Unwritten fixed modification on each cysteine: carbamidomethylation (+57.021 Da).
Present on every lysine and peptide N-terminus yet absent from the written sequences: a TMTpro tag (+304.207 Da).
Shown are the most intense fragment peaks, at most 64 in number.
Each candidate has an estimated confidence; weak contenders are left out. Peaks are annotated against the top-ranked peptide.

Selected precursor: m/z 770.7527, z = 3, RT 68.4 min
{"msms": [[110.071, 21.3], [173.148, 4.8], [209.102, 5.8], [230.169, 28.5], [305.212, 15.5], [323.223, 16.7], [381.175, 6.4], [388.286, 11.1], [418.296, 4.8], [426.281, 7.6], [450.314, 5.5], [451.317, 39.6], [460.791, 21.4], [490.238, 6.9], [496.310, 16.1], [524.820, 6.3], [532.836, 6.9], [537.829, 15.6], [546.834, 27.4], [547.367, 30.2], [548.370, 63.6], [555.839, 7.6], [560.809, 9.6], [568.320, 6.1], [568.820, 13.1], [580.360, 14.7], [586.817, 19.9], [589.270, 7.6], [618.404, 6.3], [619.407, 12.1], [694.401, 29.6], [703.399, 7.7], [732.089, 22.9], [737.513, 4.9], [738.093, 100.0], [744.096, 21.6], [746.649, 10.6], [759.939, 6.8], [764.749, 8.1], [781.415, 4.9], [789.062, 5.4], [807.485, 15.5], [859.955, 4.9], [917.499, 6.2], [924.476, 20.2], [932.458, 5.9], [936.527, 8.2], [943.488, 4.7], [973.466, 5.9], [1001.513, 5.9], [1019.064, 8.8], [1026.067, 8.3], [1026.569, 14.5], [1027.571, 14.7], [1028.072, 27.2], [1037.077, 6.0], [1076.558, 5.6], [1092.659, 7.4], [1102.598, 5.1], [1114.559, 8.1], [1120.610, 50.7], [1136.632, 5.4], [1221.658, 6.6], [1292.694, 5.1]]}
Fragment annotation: y(1) (451.317); y(2) (580.360); y(3) (694.401); y(4) (807.485); y(5) (936.527); y(7) (1120.610); y(7)++ (560.809); y(8) (1221.658); y(9) (1292.694); b(1) (737.513); b(2)++ (426.281); y(7)-H2O (1102.598); b(3)-H3PO4++ (460.791); b(4)-H3PO4++ (496.310); b(5)-H3PO4 (1092.659); b(5)-H3PO4++ (546.834); b(5)-H2O++ (586.817); b(8)-H3PO4++ (703.399); b(9)-H3PO4++ (759.939); parent-H3PO4+++ (738.093); parent-H2O+++ (764.749); cleaved tag (305.212)
Candidate: KNS(ph)ATPSELNEK 0.99
Monoisotopic mass: 2309.2450 Da
Mass error: -3.8 ppm
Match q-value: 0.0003
Measured neutral mass: 2309.236 Da

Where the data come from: Phosphoproteomics runs (pSer/pThr/pTyr) of TMT-labelled multiplexed samples, acquired in several TMT batches, each fractionated before LC-MS. The sample: fraction: 6. The digestion used trypsin. How were the ions fragmented? By HCD.